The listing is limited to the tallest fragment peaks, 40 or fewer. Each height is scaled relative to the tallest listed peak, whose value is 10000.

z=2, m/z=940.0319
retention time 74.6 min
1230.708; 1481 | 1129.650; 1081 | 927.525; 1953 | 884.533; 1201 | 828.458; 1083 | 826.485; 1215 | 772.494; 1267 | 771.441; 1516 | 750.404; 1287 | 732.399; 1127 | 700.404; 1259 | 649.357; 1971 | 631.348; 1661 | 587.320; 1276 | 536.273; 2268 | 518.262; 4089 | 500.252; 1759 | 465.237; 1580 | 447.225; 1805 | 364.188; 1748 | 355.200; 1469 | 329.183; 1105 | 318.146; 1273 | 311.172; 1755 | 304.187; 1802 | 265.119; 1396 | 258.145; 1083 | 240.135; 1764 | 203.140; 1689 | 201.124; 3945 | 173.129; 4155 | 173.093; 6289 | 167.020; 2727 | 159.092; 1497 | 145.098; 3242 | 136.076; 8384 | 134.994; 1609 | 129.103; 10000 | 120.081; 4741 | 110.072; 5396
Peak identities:
Y immonium: 136.08
int. TA-CO: 145.10
int. TA: 173.09
a2: 173.13
b2: 201.12
y2: 203.14
int. GVT-H2O: 240.14
int. GVT: 258.15
int. YT: 265.12
y3: 304.19
int. AGVT: 329.18
b3: 364.19
b4-H2O: 447.23
b4: 465.24
b5-H2O: 518.26
b5: 536.27
b6-H2O: 631.35
b6: 649.36
b7-H2O: 732.40
b7: 750.40
y8: 772.49
y12: 1230.71
Peptide candidates:
#1 SLYTALTTQQKLAGVTAL: 99%
Modified residues: none
Calculated monoisotopic mass: 1878.0462 Da
Explained intensity: 56%
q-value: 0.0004
Measured neutral mass: 1878.049 Da

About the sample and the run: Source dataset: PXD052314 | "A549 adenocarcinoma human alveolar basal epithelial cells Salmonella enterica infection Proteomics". Species in the dataset: Escherichia coli and Homo sapiens. Sample conditions: strain: A549; material: cells. Enzyme field: none; sample not digested. Run on Orbitrap Exploris 480, fragmented with HCD.